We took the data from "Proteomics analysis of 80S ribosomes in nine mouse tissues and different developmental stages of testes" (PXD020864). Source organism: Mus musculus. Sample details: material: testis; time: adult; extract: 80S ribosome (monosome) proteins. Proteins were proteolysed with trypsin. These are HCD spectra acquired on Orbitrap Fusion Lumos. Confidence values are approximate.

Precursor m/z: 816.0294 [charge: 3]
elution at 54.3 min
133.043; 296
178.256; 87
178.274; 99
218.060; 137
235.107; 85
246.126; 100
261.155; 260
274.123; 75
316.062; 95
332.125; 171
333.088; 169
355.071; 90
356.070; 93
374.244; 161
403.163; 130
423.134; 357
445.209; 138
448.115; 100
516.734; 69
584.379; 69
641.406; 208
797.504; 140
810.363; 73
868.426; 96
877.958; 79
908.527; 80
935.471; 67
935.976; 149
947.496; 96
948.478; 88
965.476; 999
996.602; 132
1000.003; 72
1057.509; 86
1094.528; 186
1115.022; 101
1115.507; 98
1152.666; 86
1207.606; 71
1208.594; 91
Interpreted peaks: 423.13 internal DC[+57.0215]F, 133.04 a1, 261.16 y2, 641.41 y6, 333.09 b3, 374.24 y3, 935.98 y18^2+ M+1, 218.06 b2, 1115.02 y21^2+, 448.12 b4, 1057.51 y20^2+, 908.53 y9-NH3, 877.96 y17^2+, 810.36 precursor-NH3^3+, 1000.00 y19^2+, 584.38 y5, 935.47 y18^2+
Candidates, best first:
1) C[+57.0215]GDDEDC[+57.0215]FTGHGVAQGVGPIINK (very strong)
Theoretical neutral mass: 2445.0689 Da
Matched intensity: 43%
Protein: Sperm acrosome membrane-associated protein 4 (Spaca4, Q80ZQ0)
Residues: 41-63
Organism: Mus musculus
Residues whose order the peaks leave open: C1-G2, C7-V17, P19-I20, N22-K23